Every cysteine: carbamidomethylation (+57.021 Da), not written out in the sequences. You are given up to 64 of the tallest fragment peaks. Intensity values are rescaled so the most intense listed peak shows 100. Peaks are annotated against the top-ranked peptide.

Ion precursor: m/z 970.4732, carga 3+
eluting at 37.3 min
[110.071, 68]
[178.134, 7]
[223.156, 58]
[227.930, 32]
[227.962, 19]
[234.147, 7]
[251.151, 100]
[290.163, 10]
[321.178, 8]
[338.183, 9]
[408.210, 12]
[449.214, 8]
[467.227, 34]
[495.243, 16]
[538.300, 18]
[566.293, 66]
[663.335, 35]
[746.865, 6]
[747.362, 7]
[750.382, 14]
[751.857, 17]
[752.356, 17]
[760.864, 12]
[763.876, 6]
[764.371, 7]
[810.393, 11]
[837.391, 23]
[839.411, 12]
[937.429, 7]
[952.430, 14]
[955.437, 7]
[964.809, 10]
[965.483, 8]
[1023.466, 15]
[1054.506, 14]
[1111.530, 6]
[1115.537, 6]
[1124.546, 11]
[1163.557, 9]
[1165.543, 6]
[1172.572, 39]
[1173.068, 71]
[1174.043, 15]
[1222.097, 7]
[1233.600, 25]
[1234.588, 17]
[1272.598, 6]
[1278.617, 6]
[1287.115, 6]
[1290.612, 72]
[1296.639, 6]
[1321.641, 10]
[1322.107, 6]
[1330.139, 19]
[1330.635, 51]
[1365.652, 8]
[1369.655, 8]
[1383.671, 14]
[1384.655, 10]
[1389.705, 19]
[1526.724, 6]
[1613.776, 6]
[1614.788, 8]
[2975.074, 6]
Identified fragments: 110.071 imm(H), 223.156 a2, 234.147 y2, 251.151 b2, 321.178 y3, 338.183 b3, 408.210 y4, 449.214 b4-H2O, 467.227 b4, 495.243 y5, 538.300 a5, 566.293 b5, 663.335 b6, 750.382 b7, 751.857 b14-H2O++, 752.356 b14-H2O++ iso1, 760.864 b14++, 763.876 y16++, 764.371 y16++ iso1, 810.393 b15++, 837.391 y9, 952.430 y10, 964.809 p-NH3+++, 1023.466 y11, 1115.537 y23-NH3++, 1163.557 b23-H2O++, 1165.543 b11-H2O, 1172.572 b23++, 1173.068 b23++ iso1, 1222.097 y25++, 1233.600 y13, 1272.598 y14-H2O, 1278.617 b12-H2O, 1290.612 y14, 1296.639 b12, 1321.641 y27-NH3++, 1330.139 y27++, 1330.635 y27++ iso1, 1365.652 b13-H2O, 1383.671 b13, 1389.705 y15, 1526.724 y16, 1613.776 y17, 1614.788 y17 iso1
Peptide candidates: {"HLSEVPSCSVSISHVGPIADSSPASSSSK": "very high"}
Monoisotopic mass: 2908.3873 Da
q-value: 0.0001
Order not fixed by the main ion series: H1-L2, C8-I12, P17-I18, S21-P23, S28-K29

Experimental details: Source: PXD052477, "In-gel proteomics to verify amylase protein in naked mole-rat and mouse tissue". The study's record names Mus musculus and Heterocephalus glaber. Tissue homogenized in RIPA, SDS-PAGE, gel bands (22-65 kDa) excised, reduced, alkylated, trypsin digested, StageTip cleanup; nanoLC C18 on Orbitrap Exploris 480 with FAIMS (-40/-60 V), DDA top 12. The sample: extract: in-gel tryptic digest. Digestion protease: trypsin. Acquired on Orbitrap Exploris 480 with HCD.